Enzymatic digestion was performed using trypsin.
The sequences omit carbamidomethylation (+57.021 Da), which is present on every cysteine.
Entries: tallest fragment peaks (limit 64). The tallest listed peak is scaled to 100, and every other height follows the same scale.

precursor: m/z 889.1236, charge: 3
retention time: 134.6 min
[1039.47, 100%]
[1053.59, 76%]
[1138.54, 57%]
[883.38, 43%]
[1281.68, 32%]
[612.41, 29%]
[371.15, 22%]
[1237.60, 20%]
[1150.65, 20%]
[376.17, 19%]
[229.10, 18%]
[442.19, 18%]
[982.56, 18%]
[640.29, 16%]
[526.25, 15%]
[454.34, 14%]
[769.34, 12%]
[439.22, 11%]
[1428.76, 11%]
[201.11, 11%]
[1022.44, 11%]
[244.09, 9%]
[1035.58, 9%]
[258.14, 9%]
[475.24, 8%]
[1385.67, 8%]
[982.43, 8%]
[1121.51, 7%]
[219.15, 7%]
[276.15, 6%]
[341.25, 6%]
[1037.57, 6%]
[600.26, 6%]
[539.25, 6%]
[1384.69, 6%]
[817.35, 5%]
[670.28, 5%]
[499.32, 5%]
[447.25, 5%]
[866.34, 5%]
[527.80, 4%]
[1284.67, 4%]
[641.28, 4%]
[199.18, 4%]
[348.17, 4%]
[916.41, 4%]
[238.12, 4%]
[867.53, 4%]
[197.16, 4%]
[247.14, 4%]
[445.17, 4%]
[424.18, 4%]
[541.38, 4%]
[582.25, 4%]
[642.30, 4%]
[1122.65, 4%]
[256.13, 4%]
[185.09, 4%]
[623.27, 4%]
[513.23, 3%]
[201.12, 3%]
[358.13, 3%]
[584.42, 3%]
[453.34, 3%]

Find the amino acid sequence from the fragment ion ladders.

Precursor (3+) at m/z 889.1236: neutral mass 2664.349 Da.

The y ions, taken from the C-terminus, build up from water plus a proton (19.018):
y2 276.15: +257.13 = a gap, perhaps A + W, or E + K, or R + T
y3 439.22: +163.07 = Y
y4 526.25: +87.03 = S
y5 640.29: +114.04 = N
y6 769.34: +129.05 = E
y7 883.38: +114.04 = N
y 1039.47: +156.09 = a gap, perhaps R, or G + V
y 1138.54: +99.07 = V
y 1237.60: +99.06 = V
Interval from the last y ion to the full peptide (MH+): 1427.76 = a stretch of undetermined residues

With a proton (1.007) as the starting point, the b ladder from the N-terminus reads:
b 341.25: +340.24 = a stretch of undetermined residues
b 454.34: +113.09 = L/I
b 541.38: +87.04 = S
b 612.41: +71.03 = A
b 867.53: +255.12 = a stretch of undetermined residues
b 982.56: +115.03 = D
b 1053.59: +71.03 = A
b 1150.65: +97.06 = P
b 1281.68: +131.03 = M
b 1428.76: +147.08 = F

Sequence with mass gaps: [340.24 Da]LSA[255.12 Da]DAPMFVV[156.09 Da]NENSY[257.13 Da]. L = Leu or Ile.

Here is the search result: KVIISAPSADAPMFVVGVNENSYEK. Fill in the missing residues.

- KVI: calculated 340.247, observed 340.24
- PSA: calculated 255.122, observed 255.12
- GV: calculated 156.090, observed 156.09
- EK: calculated 257.138, observed 257.13
Its calculated mass is 2664.347 Da, and the precursor gives 2664.349.

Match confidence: 99%
Labelled peaks: 276.15 = y2; 439.22 = y3; 526.25 = y4; 640.29 = y5; 769.34 = y6; 883.38 = y7; 442.19 = y7^2+; 1039.47 = y9; 1138.54 = y10; 1237.60 = y11; 341.25 = b3; 454.34 = b4; 541.38 = b5; 612.41 = b6; 867.53 = b9; 982.56 = b10; 1053.59 = b11; 1150.65 = b12; 1281.68 = b13; 1428.76 = b14; 258.14 = y2-H2O; 623.27 = y5-NH3; 376.17 = y6-H2O^2+; 1022.44 = y9-NH3; 1121.51 = y10-NH3; 1035.58 = b11-H2O; 584.42 = a6; 1122.65 = a12; 185.09 = internal PS; 201.11 = internal PM-CO; 201.12 = internal IS; 219.15 = internal FV-CO; 229.10 = internal PM; 238.12 = internal SAP-H2O; 244.09 = internal NE; 247.14 = internal FV; 256.13 = internal SAP; 358.13 = internal NEN; 371.15 = internal PSAD; 445.17 = internal NENS; 475.24 = internal PMFV; 539.25 = internal PSADAP